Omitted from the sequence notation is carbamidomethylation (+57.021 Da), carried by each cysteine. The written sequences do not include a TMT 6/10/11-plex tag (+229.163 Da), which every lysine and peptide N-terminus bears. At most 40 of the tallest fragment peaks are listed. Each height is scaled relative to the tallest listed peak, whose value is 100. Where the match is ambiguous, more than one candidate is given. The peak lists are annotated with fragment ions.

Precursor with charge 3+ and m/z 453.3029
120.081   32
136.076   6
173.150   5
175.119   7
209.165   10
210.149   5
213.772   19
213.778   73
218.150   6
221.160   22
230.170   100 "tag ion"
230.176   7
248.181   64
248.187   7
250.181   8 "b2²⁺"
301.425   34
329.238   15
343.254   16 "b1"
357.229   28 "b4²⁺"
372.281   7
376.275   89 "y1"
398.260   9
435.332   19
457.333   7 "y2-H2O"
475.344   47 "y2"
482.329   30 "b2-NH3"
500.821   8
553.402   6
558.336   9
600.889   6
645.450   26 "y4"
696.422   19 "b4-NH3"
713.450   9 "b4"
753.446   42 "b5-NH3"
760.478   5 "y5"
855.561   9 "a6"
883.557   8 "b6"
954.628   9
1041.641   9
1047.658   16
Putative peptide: IRVDGLVK, firm, 99%
Mods: only the fixed ones; Precursor error: +0.7 ppm; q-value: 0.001; From protein: Dynein regulatory complex subunit 7 (Drc7, Q6V3W6); Position in protein: 535-542; Species: Mus musculus

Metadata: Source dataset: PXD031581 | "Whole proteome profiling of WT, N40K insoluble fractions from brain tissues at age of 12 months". The origin of the sample is Mus musculus. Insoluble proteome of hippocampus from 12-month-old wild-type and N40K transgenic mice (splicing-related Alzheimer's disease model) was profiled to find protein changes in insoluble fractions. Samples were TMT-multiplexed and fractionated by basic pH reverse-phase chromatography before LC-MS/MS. The sample: run type: fraction series; material: hippocampus; time: 12 months of age; extract: RIPA-insoluble fraction (8 M urea, 2% SDS); tmt mix: wild type and N40K transgenic; fraction: 28. Proteolytic enzyme: trypsin. The spectra come from Q Exactive HF, and fragmentation was by HCD.